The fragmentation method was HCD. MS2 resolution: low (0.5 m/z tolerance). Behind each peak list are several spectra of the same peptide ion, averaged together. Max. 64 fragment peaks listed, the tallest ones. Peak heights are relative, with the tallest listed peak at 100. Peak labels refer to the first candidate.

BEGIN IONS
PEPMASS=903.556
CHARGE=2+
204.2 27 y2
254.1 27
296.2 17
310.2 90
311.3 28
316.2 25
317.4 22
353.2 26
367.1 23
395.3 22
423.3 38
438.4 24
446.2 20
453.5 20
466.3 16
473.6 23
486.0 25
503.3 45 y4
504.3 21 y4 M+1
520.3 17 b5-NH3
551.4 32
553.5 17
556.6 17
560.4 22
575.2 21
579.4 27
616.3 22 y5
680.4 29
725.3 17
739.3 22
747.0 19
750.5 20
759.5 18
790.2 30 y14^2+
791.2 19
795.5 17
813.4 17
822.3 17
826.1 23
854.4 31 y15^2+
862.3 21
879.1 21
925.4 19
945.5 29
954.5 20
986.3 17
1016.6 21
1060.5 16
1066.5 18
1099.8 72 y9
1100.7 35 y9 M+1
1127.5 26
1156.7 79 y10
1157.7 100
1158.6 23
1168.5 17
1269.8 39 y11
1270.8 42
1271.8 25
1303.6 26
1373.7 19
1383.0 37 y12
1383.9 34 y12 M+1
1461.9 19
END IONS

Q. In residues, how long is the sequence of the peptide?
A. 16 residues in total.

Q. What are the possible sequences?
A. VKPVLLGPVTWLWLGK
Conf.: 99%

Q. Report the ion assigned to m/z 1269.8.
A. m/z 1269.8 is identified as y11, representing the last 11 residues (LGPVTWLWLGK), charge 1+.

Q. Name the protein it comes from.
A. 5-methyltetrahydropteroyltriglutamate--homocysteine methyltransferase (metE, P25665), residues 157 to 172.

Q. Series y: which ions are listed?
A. y2, y4, y5, y9, y10, y11, y12, y14 and y15.